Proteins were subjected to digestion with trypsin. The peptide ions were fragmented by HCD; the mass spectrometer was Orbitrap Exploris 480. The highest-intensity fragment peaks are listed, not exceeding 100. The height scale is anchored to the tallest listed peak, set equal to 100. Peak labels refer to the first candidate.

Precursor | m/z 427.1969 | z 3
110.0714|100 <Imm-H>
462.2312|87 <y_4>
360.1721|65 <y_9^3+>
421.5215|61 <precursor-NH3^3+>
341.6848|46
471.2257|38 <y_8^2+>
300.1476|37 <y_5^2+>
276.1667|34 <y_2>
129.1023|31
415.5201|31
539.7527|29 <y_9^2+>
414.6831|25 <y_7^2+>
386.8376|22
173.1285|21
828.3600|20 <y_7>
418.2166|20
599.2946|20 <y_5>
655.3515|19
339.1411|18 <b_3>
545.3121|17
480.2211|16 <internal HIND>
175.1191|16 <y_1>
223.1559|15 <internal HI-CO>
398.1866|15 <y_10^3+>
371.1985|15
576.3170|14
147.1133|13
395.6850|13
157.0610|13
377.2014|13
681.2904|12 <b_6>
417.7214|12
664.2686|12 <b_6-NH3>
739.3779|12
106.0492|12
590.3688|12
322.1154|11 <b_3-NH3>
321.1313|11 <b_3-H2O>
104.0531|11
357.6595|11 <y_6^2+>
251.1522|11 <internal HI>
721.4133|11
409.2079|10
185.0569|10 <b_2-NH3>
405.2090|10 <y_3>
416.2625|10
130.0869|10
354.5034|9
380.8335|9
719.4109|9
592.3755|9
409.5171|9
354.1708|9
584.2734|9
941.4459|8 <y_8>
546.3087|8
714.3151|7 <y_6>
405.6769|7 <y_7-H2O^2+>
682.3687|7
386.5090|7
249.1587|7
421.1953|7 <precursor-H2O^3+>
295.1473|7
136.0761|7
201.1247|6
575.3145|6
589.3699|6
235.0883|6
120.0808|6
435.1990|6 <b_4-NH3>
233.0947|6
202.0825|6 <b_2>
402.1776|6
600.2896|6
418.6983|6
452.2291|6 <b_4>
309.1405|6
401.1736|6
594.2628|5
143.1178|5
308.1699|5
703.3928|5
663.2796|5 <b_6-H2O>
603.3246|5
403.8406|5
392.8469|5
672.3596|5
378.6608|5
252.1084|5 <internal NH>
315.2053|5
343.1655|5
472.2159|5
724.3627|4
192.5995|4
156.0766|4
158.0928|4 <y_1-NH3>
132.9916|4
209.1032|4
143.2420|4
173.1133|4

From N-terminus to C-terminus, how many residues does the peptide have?
The peptide has 11 residues.

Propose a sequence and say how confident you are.
SNHINDHGETR
Match confidence: 0.99
Alternative assignments: nothing close